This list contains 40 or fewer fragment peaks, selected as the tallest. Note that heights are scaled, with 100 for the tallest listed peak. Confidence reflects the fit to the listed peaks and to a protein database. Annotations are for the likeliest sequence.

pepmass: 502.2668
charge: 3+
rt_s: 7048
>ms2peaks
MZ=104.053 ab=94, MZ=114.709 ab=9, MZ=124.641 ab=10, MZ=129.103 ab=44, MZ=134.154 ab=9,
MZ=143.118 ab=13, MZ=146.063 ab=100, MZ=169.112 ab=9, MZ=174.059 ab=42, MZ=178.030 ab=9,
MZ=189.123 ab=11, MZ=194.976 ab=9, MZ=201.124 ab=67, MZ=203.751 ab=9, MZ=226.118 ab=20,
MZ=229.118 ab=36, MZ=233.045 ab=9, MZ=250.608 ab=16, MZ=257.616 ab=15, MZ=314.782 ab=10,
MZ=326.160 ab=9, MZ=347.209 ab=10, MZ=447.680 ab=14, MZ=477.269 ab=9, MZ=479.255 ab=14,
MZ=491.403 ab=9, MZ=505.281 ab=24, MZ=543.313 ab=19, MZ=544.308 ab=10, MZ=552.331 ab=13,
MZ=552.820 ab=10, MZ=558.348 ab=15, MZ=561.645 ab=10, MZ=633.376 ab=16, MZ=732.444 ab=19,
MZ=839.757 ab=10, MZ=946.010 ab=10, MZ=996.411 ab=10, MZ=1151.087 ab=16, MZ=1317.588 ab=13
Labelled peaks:
189.123 → y2+ +LG
505.281 → y5+ +KMG
633.376 → y6+ +K
732.444 → y7+ +V
174.059 → b1+ +(ac)-M
543.313 → y10-H2O++
146.063 → a1+
201.124 → int. DL-CO
229.118 → int. DL
104.053 → imm M
Top candidate: (ac)-MDLENKVKKMGLG
Match probability: 0.90
Formula: C64H113N17O20S2
Precursor mass error: -0.2 ppm
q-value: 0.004
Source protein: Testin (TES, Q9UGI8)
Observed mass: 1503.779 Da
Order taken from the database: D2-K6, K9-G11, L12-G13

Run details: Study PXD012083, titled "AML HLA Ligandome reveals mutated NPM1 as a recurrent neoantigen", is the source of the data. Source species: Homo sapiens. Recorded for this sample: material: peripheral blood mononuclear cells; clinical group: acute myeloid leukemia; extract: HLA-bound peptides (immunoprecipitation). Was there a digestion step? No, the peptides were measured without protease treatment. The peptide ions were fragmented by HCD.